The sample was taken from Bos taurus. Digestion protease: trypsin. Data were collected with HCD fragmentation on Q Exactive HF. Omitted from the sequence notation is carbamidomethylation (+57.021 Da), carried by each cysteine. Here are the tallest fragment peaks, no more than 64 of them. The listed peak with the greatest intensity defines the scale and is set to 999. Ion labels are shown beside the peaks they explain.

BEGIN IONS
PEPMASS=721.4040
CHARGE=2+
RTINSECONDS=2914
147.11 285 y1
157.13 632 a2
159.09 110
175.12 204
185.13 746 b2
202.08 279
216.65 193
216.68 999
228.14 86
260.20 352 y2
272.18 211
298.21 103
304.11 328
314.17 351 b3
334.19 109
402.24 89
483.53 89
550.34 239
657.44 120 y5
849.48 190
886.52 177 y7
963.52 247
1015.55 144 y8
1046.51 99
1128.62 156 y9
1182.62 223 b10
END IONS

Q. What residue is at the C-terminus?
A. K, lysine.

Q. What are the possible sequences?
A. ALELENDRLQLK
How sure: near certain
Close rivals: n/a